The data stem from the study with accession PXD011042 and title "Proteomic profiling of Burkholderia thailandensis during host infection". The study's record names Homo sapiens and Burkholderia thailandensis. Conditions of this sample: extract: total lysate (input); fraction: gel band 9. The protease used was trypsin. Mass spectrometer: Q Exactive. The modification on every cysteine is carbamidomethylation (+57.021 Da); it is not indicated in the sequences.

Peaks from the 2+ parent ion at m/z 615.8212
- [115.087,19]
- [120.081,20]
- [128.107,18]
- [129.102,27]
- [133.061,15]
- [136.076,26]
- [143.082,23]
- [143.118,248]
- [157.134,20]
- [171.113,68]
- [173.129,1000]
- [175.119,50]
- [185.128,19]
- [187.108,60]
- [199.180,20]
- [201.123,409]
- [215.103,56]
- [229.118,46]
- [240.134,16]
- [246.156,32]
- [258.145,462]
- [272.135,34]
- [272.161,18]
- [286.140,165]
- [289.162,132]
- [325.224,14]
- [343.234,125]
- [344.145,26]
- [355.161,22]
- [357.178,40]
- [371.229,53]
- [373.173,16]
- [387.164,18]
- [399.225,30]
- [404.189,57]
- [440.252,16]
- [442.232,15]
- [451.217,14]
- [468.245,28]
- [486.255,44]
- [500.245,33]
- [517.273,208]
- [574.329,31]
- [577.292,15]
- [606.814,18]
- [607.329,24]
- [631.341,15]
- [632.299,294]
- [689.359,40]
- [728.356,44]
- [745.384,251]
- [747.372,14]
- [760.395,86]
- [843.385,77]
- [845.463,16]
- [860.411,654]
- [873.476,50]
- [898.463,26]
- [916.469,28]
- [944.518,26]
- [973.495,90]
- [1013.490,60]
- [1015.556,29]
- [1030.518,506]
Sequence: SLGIDIDLDRN, probability 0.99
Modifications: none
Formula: C51H87N15O20
Calculated monoisotopic mass: 1229.6252 Da
Share of listed intensity explained: 85%
Backbone bonds with an ion: 9 of 10
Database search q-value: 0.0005
Protein match: DNA-directed RNA polymerase subunit beta (rpoB, Q2SU19)
Protein positions: 1358-1368
Order not fixed by the main ion series: S1-L2
Assignments: 133.061 y1 | 143.118 int. LG-CO | 171.113 int. LG | 173.129 a2 | 201.123 b2 | 229.118 int. ID | 240.134 b3-H2O | 258.145 b3 | 272.135 y2-NH3 | 286.140 int. GID | 289.162 y2 | 343.234 a4 | 344.145 int. DID | 371.229 b4 | 387.164 y3-NH3 | 399.225 int. LGID | 404.189 y3 | 468.245 b5-H2O | 486.255 b5 | 500.245 y4-NH3 | 517.273 y4 | 606.814 prec-H2O²⁺ | 632.299 y5 | 728.356 y6-NH3 | 745.384 y6 | 843.385 y7-NH3 | 860.411 y7 | 973.495 y8 | 1013.490 y9-NH3 | 1030.518 y9